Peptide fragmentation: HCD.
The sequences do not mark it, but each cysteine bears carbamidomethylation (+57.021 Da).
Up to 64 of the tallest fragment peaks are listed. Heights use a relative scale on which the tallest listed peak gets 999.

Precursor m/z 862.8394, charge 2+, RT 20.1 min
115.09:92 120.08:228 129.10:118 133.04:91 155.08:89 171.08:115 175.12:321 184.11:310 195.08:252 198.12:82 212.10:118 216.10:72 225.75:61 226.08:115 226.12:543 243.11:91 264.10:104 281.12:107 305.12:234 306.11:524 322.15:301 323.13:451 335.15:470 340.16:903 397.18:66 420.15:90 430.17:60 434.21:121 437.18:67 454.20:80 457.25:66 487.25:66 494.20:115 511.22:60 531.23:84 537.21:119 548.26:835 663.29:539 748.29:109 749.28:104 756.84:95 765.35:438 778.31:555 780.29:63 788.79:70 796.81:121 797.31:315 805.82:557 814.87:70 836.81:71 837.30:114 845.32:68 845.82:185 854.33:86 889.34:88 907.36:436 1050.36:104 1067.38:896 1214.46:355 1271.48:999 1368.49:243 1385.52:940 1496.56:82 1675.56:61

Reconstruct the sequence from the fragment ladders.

Charge 2+ and m/z 862.8394 put the neutral mass of the precursor at 1723.664 Da.

For the y series, read from the C-terminus and start from water plus a proton (19.018):
y1 175.12: +156.10 = R
y2 335.15: +160.03 = C(+57.02)
y3 434.21: +99.06 = V
y4 548.26: +114.05 = N
y5 663.29: +115.03 = D
y6 778.31: +115.02 = D
y7 907.36: +129.05 = E
y8 1067.38: +160.02 = C(+57.02)
y9 1214.46: +147.08 = F
y10 1271.48: +57.02 = G
y11 1385.52: +114.04 = N
What is left from the last y ion to MH+: 339.15 = a stretch of undetermined residues

The b series is read from the N-terminus and starts from a proton (1.007):
b2 212.10: +211.09 = a gap that could be N + P
b3 340.16: +128.06 = Q
b4 454.20: +114.04 = N
b5 511.22: +57.02 = G

The steps fix [211.09]QNGFCEDDNVCR, where a mass stands for residues that they leave open.

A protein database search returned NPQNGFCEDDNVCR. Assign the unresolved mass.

Gap 211.09 -> NP (211.096)
Total: 1723.668 Da calculated, 1723.664 Da from the precursor.

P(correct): 99%
Interpreted peaks:
y(1)+: 175.12
y(2)+: 335.15
y(3)+: 434.21
y(4)+: 548.26
y(5)+: 663.29
y(6)+: 778.31
y(7)+: 907.36
y(8)+: 1067.38
y(9)+: 1214.46
y(10)+: 1271.48
y(11)+: 1385.52
y(13)++: 805.82
b(2)+: 212.10
b(3)+: 340.16
b(4)+: 454.20
b(5)+: 511.22
y(4)-NH3+: 531.23
y(7)-H2O+: 889.34
y(8)-NH3+: 1050.36
y(11)-NH3+: 1368.49
y(12)-NH3+: 1496.56
y(12)-H2O++: 748.29
y(13)-H2O++: 796.81
y(13)-NH3++: 797.31
b(2)-NH3+: 195.08
b(3)-H2O+: 322.15
b(3)-NH3+: 323.13
b(4)-NH3+: 437.18
b(5)-NH3+: 494.20
a(2)+: 184.11
precursor-NH3++: 854.33
PQ-CO internal: 198.12
PQ internal: 226.12
QN internal: 243.11
PQNG internal: 397.18
immonium F: 120.08
immonium C(cam): 133.04